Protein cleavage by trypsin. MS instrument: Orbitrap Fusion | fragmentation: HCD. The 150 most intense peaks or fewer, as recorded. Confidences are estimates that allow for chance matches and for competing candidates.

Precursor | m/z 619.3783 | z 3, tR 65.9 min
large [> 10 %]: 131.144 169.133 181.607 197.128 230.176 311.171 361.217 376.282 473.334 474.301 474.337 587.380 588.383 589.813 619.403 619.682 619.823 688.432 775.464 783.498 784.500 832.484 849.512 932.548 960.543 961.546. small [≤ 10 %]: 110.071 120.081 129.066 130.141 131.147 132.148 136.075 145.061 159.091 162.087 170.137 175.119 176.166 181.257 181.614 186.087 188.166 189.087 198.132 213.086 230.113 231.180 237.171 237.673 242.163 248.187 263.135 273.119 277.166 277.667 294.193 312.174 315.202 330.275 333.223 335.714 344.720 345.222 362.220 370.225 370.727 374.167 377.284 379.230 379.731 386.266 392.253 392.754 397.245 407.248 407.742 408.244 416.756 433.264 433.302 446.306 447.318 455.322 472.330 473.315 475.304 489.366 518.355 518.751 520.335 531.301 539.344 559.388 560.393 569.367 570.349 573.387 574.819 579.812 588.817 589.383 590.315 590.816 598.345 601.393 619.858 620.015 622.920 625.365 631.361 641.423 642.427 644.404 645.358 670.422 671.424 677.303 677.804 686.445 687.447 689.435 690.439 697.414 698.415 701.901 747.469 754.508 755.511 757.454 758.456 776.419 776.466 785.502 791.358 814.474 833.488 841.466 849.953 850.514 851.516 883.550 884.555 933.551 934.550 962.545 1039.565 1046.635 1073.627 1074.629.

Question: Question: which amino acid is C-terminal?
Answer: Lysine, symbol K.

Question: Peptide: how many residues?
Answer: Its length is 13 residues.

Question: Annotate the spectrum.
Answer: y(1) +K(tmt) (376.282), y(2) +P (473.334), y(2)^2 (237.171), y(3)^2 +N (294.193), y(4) +V (686.445), y(5) +P (783.498), y(5)^2 (392.253), b(1) +(tmt)-M (361.217), b(2) +I (474.301), b(3) +I (587.380), b(4) +T (688.432), b(5) +S (775.464), b(6) +G (832.484), b(7) +Q (960.543), b(8) +I (1073.627), y(2)-H2O (455.322), y(3)-NH3 (570.349), b(3)-H2O (569.367), b(4)-H2O (670.422), b(5)-H2O (757.454), b(6)-H2O (814.474), a(1) (333.223), a(2) (446.306), a(3) (559.388), a(5) (747.469), a(7) (932.548), int SG (145.061), int PV-CO (169.133), int GQ (186.087), int TS (189.087), int PV (197.128), int SGQ (273.119), int PVN (311.171), int TSGQ (374.167), reporter ion (130.141), reporter ion (131.144), reporter ion (131.147), reporter ion M+1 (132.148), int PV-CO M+1 (170.137), int PV M+1 (198.132), y(2)^2 M+1 (237.673), int PVN M+1 (312.174), b(1) M+1 (362.220), y(1) M+1 (377.284), y(5)^2 M+1 (392.754), y(2) M+1 (474.337), b(2) M+1 (475.304), a(3) M+1 (560.393), b(3) M+1 (588.383), b(3) M+2 (589.383), b(4)-H2O M+1 (671.424), y(4) M+1 (687.447), b(4) M+1 (689.435), b(4) M+2 (690.439), b(5)-H2O M+1 (758.456), b(5) M+1 (776.466), y(5) M+1 (784.500), y(5) M+2 (785.502), b(6) M+1 (833.488), a(7) M+1 (933.551), a(7) M+2 (934.550), b(7) M+1 (961.546), b(7) M+2 (962.545), b(8) M+1 (1074.629)

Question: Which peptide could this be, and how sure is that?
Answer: (tmt)-MIITSGQIPVNPK(tmt) - very strong